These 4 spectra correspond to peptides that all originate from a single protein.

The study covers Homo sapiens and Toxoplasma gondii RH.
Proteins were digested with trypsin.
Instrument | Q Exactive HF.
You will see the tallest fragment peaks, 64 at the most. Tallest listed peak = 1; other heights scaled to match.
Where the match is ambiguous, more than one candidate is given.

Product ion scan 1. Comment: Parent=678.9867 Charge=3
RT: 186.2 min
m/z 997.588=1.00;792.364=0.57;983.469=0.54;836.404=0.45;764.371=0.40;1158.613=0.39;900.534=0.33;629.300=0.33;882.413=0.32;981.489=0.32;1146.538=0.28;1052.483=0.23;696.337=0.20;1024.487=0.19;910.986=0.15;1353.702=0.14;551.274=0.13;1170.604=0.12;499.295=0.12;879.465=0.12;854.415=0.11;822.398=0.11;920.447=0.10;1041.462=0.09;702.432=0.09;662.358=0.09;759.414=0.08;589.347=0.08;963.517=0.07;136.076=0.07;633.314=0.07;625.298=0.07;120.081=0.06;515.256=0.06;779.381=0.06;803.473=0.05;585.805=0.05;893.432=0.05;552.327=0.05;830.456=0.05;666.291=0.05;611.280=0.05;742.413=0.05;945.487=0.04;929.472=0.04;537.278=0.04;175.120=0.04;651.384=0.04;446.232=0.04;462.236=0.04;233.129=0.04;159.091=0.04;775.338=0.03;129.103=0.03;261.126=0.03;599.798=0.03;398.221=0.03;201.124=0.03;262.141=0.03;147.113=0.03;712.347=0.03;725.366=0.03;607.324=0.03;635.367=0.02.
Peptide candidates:
#1 QRTENYPYFGLDC(cam)MLK [0.99]
Interpreted peaks: 147.113 -> y(1) +K, 551.274 -> y(4) +C(cam)ML, 666.291 -> y(5) +D, 779.381 -> y(6) +L, 836.404 -> y(7) +G, 983.469 -> y(8) +F, 1146.538 -> y(9) +Y, 515.256 -> b(4), 629.300 -> b(5) +N, 792.364 -> b(6) +Y, 1052.483 -> b(8) +PY, 129.103 -> y(1)-H2O, 775.338 -> b(6)-NH3, 764.371 -> a(6), 1024.487 -> a(8), 120.081 -> F immonium, 136.076 -> Y immonium

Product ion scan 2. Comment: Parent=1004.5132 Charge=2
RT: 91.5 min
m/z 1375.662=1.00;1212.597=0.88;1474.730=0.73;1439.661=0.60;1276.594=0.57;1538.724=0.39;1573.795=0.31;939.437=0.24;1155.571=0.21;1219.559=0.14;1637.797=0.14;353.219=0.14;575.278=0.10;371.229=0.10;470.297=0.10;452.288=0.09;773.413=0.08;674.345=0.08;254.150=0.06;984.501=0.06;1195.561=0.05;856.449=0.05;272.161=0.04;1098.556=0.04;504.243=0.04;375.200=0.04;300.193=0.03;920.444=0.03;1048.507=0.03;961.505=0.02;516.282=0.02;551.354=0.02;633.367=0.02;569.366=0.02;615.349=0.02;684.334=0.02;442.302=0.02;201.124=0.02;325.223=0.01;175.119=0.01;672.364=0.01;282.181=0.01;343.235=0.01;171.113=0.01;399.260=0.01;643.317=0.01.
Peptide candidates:
#1 AVTVVVYGGNQM(ox)VVAEAER [0.99]
Interpreted peaks: 175.119 -> y(1) +R, 375.200 -> y(3) +AE, 504.243 -> y(4) +E, 575.278 -> y(5) +A, 674.345 -> y(6) +V, 773.413 -> y(7) +V, 920.444 -> y(8) +M(ox), 1048.507 -> y(9) +Q, 1276.594 -> y(12) +GGN, 1439.661 -> y(13) +Y, 1538.724 -> y(14) +V, 1637.797 -> y(15) +V, 171.113 -> b(2) +AV, 272.161 -> b(3) +T, 371.229 -> b(4) +V, 470.297 -> b(5) +V, 569.366 -> b(6) +V, 856.449 -> y(8)-CH4SO, 1098.556 -> y(10)-CH4SO, 1155.571 -> y(11)-CH4SO, 1212.597 -> y(12)-CH4SO, 1375.662 -> y(13)-CH4SO, 1474.730 -> y(14)-CH4SO, 1573.795 -> y(15)-CH4SO, 254.150 -> b(3)-H2O, 353.219 -> b(4)-H2O, 452.288 -> b(5)-H2O, 551.354 -> b(6)-H2O, 343.235 -> a(4), 442.302 -> a(5), 201.124 -> internal VT, 282.181 -> internal VTV-H2O, 300.193 -> internal VTV, 399.260 -> internal VTVV

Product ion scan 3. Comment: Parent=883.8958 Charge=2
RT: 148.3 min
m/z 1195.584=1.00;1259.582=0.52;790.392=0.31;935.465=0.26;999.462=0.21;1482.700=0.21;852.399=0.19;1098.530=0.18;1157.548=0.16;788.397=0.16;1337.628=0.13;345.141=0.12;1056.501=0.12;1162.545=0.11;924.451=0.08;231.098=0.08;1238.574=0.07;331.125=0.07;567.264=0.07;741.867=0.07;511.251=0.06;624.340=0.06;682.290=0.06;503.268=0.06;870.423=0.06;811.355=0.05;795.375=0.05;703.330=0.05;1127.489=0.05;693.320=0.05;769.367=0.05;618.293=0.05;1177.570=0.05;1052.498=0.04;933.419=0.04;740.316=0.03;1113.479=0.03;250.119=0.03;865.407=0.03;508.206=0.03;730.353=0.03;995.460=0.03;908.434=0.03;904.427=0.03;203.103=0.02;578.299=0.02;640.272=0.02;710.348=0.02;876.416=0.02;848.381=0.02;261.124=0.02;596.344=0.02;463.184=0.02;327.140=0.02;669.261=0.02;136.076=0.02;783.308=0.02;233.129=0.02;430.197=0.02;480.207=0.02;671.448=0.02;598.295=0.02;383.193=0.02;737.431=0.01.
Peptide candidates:
#1 TENYPYFGLDC(cam)M(ox)LK [0.99]
Interpreted peaks: 567.264 -> y(4), 682.290 -> y(5) +D, 795.375 -> y(6) +L, 852.399 -> y(7) +G, 999.462 -> y(8) +F, 1259.582 -> y(10) +PY, 231.098 -> b(2) +TE, 345.141 -> b(3) +N, 508.206 -> b(4) +Y, 503.268 -> y(4)-CH4SO, 618.293 -> y(5)-CH4SO, 788.397 -> y(7)-CH4SO, 935.465 -> y(8)-CH4SO, 1098.530 -> y(9)-CH4SO, 1195.584 -> y(10)-CH4SO, 203.103 -> a(2), 480.207 -> a(4), 578.299 -> internal PYFGL, 693.320 -> internal PYFGLD, 136.076 -> Y immonium

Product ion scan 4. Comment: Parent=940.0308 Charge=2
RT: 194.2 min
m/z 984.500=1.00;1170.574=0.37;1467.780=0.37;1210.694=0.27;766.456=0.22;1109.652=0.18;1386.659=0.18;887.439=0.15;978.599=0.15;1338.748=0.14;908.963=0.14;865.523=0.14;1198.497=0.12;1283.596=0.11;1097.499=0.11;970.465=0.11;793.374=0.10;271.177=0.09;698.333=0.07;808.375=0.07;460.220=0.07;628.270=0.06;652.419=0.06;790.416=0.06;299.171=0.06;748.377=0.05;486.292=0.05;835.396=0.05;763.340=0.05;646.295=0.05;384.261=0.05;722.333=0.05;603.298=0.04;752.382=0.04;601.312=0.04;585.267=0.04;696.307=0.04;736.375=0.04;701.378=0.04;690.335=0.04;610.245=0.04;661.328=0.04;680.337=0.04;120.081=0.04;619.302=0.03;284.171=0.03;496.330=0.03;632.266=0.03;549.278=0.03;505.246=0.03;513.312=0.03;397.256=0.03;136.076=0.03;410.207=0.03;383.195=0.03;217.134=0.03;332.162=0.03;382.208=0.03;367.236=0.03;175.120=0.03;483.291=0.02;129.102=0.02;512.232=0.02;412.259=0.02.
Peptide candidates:
#1 AGGLLEQTMLVNGVVLHK [0.99]
Interpreted peaks: 284.171 -> y(2) +HK, 397.256 -> y(3) +L, 496.330 -> y(4) +V, 652.419 -> y(6) +GV, 766.456 -> y(7) +N, 865.523 -> y(8) +V, 978.599 -> y(9) +L, 1109.652 -> y(10) +M, 1210.694 -> y(11) +T, 1338.748 -> y(12) +Q, 1467.780 -> y(13) +E, 299.171 -> b(4), 412.259 -> b(5) +L, 129.102 -> y(1)-H2O, 752.382 -> b(8)-H2O, 271.177 -> a(4), 384.261 -> a(5)

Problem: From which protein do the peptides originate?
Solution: T-complex protein 1 subunit epsilon (BN1205_047080, B9PUM9, Toxoplasma gondii).

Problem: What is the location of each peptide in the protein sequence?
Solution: AGGLLEQTMLVNGVVLHK (211-228), AVTVVVYGGNQMVVAEAER (378-396), QRTENYPYFGLDCMLK (477-492), TENYPYFGLDCMLK (479-492).

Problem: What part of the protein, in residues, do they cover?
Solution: 10% coverage, from 53 of 536 residues.